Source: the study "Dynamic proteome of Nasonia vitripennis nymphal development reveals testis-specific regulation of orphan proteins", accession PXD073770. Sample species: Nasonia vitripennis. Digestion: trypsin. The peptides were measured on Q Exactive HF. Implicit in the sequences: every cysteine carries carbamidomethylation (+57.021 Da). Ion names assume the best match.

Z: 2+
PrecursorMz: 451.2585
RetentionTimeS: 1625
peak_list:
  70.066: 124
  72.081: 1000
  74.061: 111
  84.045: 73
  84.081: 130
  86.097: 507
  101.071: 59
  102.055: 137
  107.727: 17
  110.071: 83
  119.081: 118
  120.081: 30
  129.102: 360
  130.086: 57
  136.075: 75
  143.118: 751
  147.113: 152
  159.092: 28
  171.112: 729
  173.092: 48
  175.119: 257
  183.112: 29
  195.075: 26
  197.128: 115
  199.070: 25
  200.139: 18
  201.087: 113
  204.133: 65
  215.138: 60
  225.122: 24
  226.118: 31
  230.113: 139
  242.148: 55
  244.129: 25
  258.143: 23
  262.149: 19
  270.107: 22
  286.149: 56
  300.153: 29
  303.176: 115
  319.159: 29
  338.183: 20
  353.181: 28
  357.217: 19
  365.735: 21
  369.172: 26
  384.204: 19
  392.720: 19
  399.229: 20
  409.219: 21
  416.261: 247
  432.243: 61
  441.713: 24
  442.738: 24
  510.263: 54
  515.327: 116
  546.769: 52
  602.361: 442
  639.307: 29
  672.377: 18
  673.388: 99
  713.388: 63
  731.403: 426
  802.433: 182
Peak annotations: y1 +R (175.119), y2 +Q (303.176), y3 +L (416.261), y4 +V (515.327), y5 +S (602.361), y6 +E (731.403), y7 +A (802.433), b2 +VA (171.112), b3 +E (300.153), y2-NH3 (286.149), y3-NH3 (399.229), y6-H2O (713.388), y7-H2O 2+ (392.720), b4-H2O (369.172), a2 (143.118), int. AE-CO (173.092), int. AE (201.087), int. LQ (242.148), V immonium (72.081), E-H2O immonium (84.045), L/I immonium (86.097), Q immonium (101.071), E immonium (102.055)
Putative peptide: VAESVLQR - almost certain, 99%
Mods: none
Calculated mass: 900.5029 Da
Mass error: -0.5 ppm
Matched intensity: 69%
Neutral mass: 900.502 Da
Stretches of unproven order: none